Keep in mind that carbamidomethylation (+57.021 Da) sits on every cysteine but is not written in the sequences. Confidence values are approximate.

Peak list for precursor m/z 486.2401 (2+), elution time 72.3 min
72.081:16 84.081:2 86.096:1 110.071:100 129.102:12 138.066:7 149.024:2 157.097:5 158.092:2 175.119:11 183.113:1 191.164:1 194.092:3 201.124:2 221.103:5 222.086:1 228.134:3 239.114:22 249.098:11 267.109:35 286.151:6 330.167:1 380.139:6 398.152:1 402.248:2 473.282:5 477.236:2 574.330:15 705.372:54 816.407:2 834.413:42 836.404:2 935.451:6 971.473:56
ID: HEMTAVQR
Conf.: confident
Mods: none | Elemental formula: C39H66N14O13S | Matched intensity: 89% | Cleavages seen: 6 of 7 | From protein: Thioredoxin reductase (trxB, P56431) | Organism: Helicobacter pylori
Annotated peaks: 175.119 = y(1), 402.248 = y(3), 473.282 = y(4), 574.330 = y(5), 705.372 = y(6), 834.413 = y(7), 267.109 = b(2), 398.152 = b(3), 158.092 = y(1)-17, 286.151 = y(2)-17, 816.407 = y(7)-18, 249.098 = b(2)-18, 380.139 = b(3)-18, 239.114 = a(2), 477.236 = prec-18^2+, 971.473 = prec, 228.134 = internal VQ, 72.081 = imm V, 110.071 = imm H

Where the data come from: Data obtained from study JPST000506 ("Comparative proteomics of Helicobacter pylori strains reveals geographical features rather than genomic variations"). The sample: organism: Helicobacter pylori. Protease for the digest: trypsin.